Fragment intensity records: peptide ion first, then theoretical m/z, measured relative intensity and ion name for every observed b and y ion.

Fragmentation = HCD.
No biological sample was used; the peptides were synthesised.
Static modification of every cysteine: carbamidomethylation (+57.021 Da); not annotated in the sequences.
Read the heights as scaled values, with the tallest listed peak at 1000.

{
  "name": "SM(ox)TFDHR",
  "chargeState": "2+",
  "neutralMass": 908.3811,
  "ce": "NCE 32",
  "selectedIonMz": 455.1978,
  "peaks": [[175.119,200,"y1"],[235.075,170,"b2"],[287.640,40,"y4^2"],[312.178,1000,"y2"],[336.122,40,"b3"],[338.164,60,"y5^2"],[411.682,40,"y6^2"],[427.205,120,"y3"],[574.273,220,"y4"],[675.321,480,"y5"]]
}

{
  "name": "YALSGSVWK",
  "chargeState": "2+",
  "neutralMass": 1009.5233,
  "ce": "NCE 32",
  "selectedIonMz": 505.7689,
  "peaks": [[147.113,71,"y1"],[235.108,774,"b2"],[333.192,548,"y2"],[348.192,36,"b3"],[388.719,24,"y7^2"],[432.261,71,"y3"],[519.293,48,"y4"],[576.314,262,"y5"],[663.346,821,"y6"],[776.430,1000,"y7"],[847.467,440,"y8"]]
}

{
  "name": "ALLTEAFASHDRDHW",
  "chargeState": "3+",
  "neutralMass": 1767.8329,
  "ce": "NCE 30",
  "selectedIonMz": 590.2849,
  "peaks": [[185.128,490,"b2"],[205.097,240,"y1"],[298.213,80,"b3"],[342.156,110,"y2"],[399.260,30,"b4"],[433.189,20,"y6^2"],[457.183,20,"y3"],[476.705,20,"y7^2"],[512.223,70,"y8^2"],[585.757,150,"y9^2"],[613.284,80,"y4"],[621.276,320,"y10^2"],[685.797,360,"y11^2"],[728.311,70,"y5"],[736.321,1000,"y12^2"],[792.863,860,"y13^2"],[849.405,30,"y14^2"],[865.370,70,"y6"],[952.402,120,"y7"],[1023.439,110,"y8"],[1170.508,40,"y9"],[1241.545,20,"y10"]]
}

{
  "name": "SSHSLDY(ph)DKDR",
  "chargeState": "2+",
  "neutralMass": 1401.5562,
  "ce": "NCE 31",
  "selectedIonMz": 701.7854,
  "peaks": [[175.119,350,"y1"],[290.146,80,"y2"],[312.130,340,"b3"],[399.162,240,"b4"],[418.241,230,"y3"],[546.224,50,"y8^2"],[614.753,1000,"y9^2"],[627.273,50,"b6"],[658.269,170,"y10^2"],[776.297,250,"y5"],[870.303,30,"b7"],[891.324,340,"y6"],[985.330,50,"b8"],[1004.408,490,"y7"],[1091.441,920,"y8"],[1228.452,100,"b10"]]
}